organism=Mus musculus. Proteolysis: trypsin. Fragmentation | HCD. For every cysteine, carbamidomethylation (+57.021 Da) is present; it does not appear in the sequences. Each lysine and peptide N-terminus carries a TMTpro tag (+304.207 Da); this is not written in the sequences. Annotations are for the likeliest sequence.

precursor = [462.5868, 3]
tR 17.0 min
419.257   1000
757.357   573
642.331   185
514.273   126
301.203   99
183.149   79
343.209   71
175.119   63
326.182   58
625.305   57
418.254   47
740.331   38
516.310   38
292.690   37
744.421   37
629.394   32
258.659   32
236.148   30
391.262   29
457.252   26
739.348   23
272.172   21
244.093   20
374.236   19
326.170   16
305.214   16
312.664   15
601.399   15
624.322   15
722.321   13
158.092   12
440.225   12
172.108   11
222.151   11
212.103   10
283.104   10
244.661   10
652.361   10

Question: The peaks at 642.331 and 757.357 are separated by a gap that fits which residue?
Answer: The residue mass of aspartate (D) is 115.027, which matches the gap of 115.026.

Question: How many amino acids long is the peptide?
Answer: It has 10 residues.

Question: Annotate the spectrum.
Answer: y1 175.119, y3 343.209, y3²⁺ 172.108, y4 457.252, y5 514.273, y6 642.331, y7 757.357, b1 419.257, b2 516.310, b3 629.394, b4 744.421, y1-NH3 158.092, y3-NH3 326.182, y4-NH3 440.225, y6-NH3 625.305, y7-H2O 739.348, y7-NH3 740.331, a1 391.262, a3 601.399, NP internal 212.103, DQ internal 244.093, PID internal 326.170, intact tag 305.214

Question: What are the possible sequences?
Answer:
  NPIDQGNPAR | 0.99